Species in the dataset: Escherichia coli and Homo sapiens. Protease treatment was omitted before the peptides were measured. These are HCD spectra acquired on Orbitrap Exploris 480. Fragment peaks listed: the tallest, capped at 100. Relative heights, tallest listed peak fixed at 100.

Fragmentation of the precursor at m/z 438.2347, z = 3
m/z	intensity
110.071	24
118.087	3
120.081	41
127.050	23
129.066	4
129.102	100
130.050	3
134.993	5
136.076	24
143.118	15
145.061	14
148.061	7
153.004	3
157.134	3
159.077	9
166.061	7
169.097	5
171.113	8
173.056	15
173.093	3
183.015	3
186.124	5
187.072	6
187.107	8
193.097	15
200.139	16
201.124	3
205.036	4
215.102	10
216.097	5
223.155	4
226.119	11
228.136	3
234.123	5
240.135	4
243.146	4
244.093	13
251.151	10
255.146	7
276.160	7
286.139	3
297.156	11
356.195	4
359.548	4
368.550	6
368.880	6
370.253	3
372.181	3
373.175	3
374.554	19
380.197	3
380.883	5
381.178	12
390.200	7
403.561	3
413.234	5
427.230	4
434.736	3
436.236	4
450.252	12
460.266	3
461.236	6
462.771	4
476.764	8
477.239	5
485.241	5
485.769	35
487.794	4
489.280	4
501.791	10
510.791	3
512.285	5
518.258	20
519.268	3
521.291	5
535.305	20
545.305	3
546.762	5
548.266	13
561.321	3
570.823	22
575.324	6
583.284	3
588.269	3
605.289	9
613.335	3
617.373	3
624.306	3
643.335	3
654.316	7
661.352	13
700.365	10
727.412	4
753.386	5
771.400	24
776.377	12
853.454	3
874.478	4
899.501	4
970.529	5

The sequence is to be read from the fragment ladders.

The precursor's neutral mass is 1311.682 Da, given m/z 438.2347 and charge 3+.

y ions: C-terminus first, starting mass water plus a proton (19.018):
y1 118.087: +99.069 = V
y2 255.146: +137.059 = H
y3 356.195: +101.049 = T
y4 485.241: +129.046 = E
y? 771.400: +286.159 = an unread stretch
y? 899.501: +128.101 = K
y? 970.529: +71.028 = A
Between the last y ion and the whole peptide (MH+): 342.16 = a gap (could be R + W, in either order)

From the N-terminus, the b series, with one proton (1.007) as its origin:
b2 173.056: +172.049 = a gap (could be D + G, in either order)
b3 244.093: +71.037 = A
b? 613.335: +369.242 = an unread stretch
b? 700.365: +87.030 = S

Between the cleavages of b 244.093 and y 970.529, by the precursor mass: 99.07 = V
Between the cleavages of b 613.335 and y 771.400, by the precursor mass: 71.04 = A
Between the cleavages of b 700.365 and y 485.241, by the precursor mass: 128.09 = K

So far the sequence reads [gap 172.049]AVAKASKETHV, with masses in place of the unread parts.

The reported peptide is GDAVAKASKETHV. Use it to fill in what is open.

GD accounts for the 172.049 gap (calc. 172.048).
Calculated mass 1311.678 Da; observed 1311.682 Da.

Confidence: 99%
Fragment ions:
- 110.071: immonium H
- 118.087: y1
- 145.061: a2
- 173.056: b2
- 216.097: a3
- 244.093: b3
- 255.146: y2
- 286.139: internal DAV
- 356.195: y3
- 380.883: y11 3+
- 450.252: y8 2+
- 476.764: y9-H2O 2+
- 485.241: y4
- 485.769: y9 2+
- 535.305: y10 2+
- 570.823: y11 2+
- 613.335: b7
- 700.365: b8
- 753.386: y7-H2O
- 771.400: y7
- 899.501: y8
- 970.529: y9